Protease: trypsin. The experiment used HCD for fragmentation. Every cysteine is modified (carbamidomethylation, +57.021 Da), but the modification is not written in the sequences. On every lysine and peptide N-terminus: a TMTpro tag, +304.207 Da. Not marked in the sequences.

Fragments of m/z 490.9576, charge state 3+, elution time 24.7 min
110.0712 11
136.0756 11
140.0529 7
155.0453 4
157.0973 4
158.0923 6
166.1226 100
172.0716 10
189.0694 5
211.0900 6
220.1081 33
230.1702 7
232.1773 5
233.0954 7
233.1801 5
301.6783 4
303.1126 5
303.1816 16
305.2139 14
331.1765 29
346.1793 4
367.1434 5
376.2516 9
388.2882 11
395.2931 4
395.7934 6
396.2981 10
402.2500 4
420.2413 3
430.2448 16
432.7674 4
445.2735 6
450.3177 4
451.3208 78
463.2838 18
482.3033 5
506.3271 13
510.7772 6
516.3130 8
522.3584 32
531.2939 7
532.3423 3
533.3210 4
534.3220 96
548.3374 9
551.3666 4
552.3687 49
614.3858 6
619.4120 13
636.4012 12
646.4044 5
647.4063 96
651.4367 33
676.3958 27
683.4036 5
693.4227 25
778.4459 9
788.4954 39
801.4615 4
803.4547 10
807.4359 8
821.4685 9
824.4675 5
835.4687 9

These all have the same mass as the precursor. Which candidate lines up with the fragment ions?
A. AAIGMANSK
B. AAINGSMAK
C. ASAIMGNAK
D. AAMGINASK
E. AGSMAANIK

Answer: C (ASAIMGNAK). Totals of matched b and y ions: 2 for A, 3 for B, 11 for C, 2 for D and 2 for E.

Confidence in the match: very strong, 99%
Identified fragments: b4 (647.4063) | b3 (534.3220) | y1 (451.3208) | y2 (522.3584) | y4-NH3 (676.3958) | y4 (693.4227) | b2 (463.2838) | cleaved tag (305.2139) | a4 (619.4120) | a3 (506.3271) | y3 (636.4012) | GN internal (172.0716) | b5 (778.4459) | b6 (835.4687) | b1 (376.2516) | y5-NH3 (807.4359) | b3-H2O (516.3130) | b2-H2O (445.2735) | MG internal (189.0694) | MGN internal (303.1126) | y5 (824.4675)